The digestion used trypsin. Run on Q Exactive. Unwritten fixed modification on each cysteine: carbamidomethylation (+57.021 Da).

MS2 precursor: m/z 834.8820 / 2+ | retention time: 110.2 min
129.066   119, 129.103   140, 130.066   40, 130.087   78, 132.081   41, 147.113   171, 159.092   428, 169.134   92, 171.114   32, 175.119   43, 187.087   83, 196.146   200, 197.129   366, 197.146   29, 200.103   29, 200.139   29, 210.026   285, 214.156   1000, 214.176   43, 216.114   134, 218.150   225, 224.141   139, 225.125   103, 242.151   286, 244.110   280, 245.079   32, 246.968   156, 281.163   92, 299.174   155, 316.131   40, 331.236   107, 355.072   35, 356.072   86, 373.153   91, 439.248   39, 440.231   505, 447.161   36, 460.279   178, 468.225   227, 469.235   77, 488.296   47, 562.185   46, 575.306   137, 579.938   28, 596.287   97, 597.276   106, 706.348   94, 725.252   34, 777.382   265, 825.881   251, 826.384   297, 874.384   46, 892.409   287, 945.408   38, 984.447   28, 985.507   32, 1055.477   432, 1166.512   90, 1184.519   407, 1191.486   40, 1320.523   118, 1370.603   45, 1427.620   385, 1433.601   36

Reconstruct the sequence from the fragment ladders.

The 2+ precursor at m/z 834.8820 corresponds to a neutral mass of 1667.749 Da.

y series read C-terminus first; origin at water plus a proton (19.018):
y1 147.113: +128.095 = K
y2 218.150: +71.037 = A
y3 331.236: +113.086 = L/I
y4 460.279: +129.043 = E
y5 575.306: +115.027 = D
y6 706.348: +131.042 = M
y7 777.382: +71.034 = A
y8 892.409: +115.027 = D
y9 1055.477: +163.068 = Y
y10 1184.519: +129.042 = E
y11 1370.603: +186.084 = W
y12 1427.620: +57.017 = G
The last y ion falls 241.14 short of MH+, which corresponds to tentatively L/I + Q, order unknown

b ladder, starting at 1.007 for a proton, read from the N-terminus:
b2 242.151: +241.144 = tentatively L/I + Q, order unknown
b3 299.174: +57.023 = G

Putting the steps together: <241.144>GWEYDAMDELAK. This is not a full sequence. Each L may be isoleucine.

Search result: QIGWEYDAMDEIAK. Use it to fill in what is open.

Gap 241.144 -> QI (241.143)
The peptide's calculated mass is 1667.750 Da.

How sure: 0.99
Peaks accounted for: 147.11 = y1 | 218.15 = y2 | 331.24 = y3 | 460.28 = y4 | 575.31 = y5 | 706.35 = y6 | 777.38 = y7 | 892.41 = y8 | 1055.48 = y9 | 1184.52 = y10 | 1370.60 = y11 | 1427.62 = y12 | 242.15 = b2 | 299.17 = b3 | 129.10 = y1-H2O | 130.09 = y1-NH3 | 200.14 = y2-H2O | 1166.51 = y10-H2O | 224.14 = b2-H2O | 225.13 = b2-NH3 | 281.16 = b3-H2O | 468.23 = b4-NH3 | 596.29 = b5-H2O | 597.28 = b5-NH3 | 874.38 = b7-H2O | 945.41 = b8-H2O | 1191.49 = b10-H2O | 1320.52 = b11-H2O | 1433.60 = b12-H2O | 214.16 = a2 | 825.88 = precursor-H2O²⁺ | 171.11 = internal IG | 216.11 = internal GW-CO | 244.11 = internal GW | 245.08 = internal DE | 316.13 = internal WE | 373.15 = internal GWE | 159.09 = imm. W | 826.38 = precursor-H2O²⁺ iso1